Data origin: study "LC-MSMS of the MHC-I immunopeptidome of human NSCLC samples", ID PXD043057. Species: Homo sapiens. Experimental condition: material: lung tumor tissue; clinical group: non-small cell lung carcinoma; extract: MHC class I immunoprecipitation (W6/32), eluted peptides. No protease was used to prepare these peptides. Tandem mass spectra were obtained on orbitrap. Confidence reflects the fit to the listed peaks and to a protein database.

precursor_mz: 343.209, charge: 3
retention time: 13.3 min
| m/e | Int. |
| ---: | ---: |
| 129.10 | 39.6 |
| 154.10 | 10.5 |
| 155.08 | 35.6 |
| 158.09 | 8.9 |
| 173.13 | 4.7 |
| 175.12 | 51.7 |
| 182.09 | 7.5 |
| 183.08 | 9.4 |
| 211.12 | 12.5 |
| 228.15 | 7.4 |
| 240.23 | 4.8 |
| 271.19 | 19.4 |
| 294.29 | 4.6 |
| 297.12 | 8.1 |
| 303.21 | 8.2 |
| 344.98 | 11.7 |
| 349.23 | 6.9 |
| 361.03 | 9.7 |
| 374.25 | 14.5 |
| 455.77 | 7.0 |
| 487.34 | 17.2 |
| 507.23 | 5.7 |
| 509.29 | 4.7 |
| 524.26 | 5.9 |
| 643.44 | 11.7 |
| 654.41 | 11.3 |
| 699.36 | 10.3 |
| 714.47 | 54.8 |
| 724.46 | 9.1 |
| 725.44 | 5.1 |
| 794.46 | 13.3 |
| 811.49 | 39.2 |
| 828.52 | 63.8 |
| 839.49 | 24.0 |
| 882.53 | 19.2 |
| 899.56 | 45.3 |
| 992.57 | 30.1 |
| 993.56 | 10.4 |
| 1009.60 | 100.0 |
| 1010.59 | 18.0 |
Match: QANARLAKR - 0.99
PTMs: none
Molecular formula: C42H78N18O12
Explained intensity: 49%
Bonds covered: 8 of 8
From protein: Cytoplasmic dynein 1 heavy chain 1 (DYNC1H1, Q14204)
Location: 3156-3164
Observed mass: 1026.605 Da
Stretches of unproven order: none
Peak assignments: y7 828.52, y6 714.47, y1 175.12, y8 899.56, y7-NH3 811.49, y8-NH3 882.53, y4 487.34, y3 374.25, y5 643.44, b2-NH3 183.08, y1-NH3 158.09, y2 303.21, b3-NH3 297.12, b2-H2O 182.09, AR internal 228.15, y6-NH3^2+ 349.23, b5-NH3 524.26